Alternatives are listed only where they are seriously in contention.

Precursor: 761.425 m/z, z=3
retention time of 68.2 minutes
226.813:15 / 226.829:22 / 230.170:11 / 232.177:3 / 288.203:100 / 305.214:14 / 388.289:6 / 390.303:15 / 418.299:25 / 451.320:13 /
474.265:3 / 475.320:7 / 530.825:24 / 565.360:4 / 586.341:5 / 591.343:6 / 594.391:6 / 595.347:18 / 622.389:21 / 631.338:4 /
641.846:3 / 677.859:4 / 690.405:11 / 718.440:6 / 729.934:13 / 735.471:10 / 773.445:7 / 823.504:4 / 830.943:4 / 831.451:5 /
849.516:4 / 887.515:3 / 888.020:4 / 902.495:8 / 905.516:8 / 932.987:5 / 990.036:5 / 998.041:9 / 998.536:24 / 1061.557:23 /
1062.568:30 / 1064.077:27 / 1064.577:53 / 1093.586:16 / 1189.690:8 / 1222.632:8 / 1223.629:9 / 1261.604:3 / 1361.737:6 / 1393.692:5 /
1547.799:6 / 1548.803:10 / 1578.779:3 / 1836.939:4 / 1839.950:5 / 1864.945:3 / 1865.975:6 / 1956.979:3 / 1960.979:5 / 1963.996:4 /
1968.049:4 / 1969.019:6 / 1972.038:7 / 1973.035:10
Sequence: [+304.2071]-IGFIGGEDEPGK[+304.2071]ADIR [very strong, 99%]
Modified residues: a TMTpro tag on the N-terminus and a TMTpro tag on K12
Chemical formula: C89[13C]14H166N22[15N]4O31
Calculated monoisotopic mass: 2281.2563 Da
Cleavages seen: 9 of 15
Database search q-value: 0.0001
Observed mass: 2281.253 Da
What each peak is:
ion	m/z
y(2)	288.203
y(4)	474.265
y(7)(2+)	530.825
y(8)	1189.690
y(8)(2+)	595.347
y(12)	1547.799
y(13)(2+)	830.943
y(15)(2+)	932.987
b(1)	418.299
b(2)	475.320
b(3)	622.389
b(4)	735.471
b(6)	849.516
b(8)	1093.586
b(9)	1222.632
b(14)(2+)	998.041
y(8)-H2O(2+)	586.341
a(1)	390.303
a(3)	594.391
int. PGK[+304.2071]AD	773.445
intact tag	305.214
y(13)(2+) isotope	831.451
b(9) isotope	1223.629
y(12) isotope	1548.803

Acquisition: The proteins were cleaved with trypsin. Analysis was carried out on Orbitrap Fusion Lumos.